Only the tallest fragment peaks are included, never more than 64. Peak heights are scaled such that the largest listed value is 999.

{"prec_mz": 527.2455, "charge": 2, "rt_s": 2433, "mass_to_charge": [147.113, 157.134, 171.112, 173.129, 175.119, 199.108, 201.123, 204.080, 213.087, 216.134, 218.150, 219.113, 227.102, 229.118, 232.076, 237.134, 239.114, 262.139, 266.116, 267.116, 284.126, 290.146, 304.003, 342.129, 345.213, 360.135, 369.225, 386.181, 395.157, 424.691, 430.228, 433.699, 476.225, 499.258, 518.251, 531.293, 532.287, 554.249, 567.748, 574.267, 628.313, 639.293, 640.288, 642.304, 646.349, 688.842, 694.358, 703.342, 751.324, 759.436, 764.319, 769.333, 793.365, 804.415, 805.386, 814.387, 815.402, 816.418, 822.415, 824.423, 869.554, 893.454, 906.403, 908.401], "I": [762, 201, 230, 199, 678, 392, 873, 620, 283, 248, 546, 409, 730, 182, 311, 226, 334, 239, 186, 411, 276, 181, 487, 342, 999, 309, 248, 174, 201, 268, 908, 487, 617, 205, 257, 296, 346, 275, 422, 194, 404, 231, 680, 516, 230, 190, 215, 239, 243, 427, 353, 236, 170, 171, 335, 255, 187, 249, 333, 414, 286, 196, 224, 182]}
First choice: C(+57.02)AQYWPTK
ID confidence: 99%
Mods: carbamidomethylation on C1
Elemental formula: C48H68N12O13S
Calculated mass: 1052.4750 Da
Error: +1.4 ppm
Intensity explained: 19%
Cleavages seen: 6 of 7
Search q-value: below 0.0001
Source protein: Tyrosine-protein phosphatase non-receptor type (PTPN2, A0AAA9TAZ9)
Residues: 123-130
Taxon: Bos taurus
Assignments:
| m/z | ion |
|---|---|
| 345.21 | y3 |
| 147.11 | y1 |
| 204.08 | a2 |
| 805.39 | y6-NH3 |
| 822.42 | y6 |
| 232.08 | b2 |
| 360.14 | b3 |
| 531.29 | y4 |
| 694.36 | y5 |
| 893.45 | y7 |

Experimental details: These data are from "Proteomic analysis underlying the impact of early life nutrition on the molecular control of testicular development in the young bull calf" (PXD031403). The sample is from Bos taurus. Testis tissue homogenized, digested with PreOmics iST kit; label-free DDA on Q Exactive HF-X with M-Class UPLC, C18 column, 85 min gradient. Sample conditions: material: testes parenchyma. The proteins had been digested by trypsin. The peptide ions were fragmented by HCD.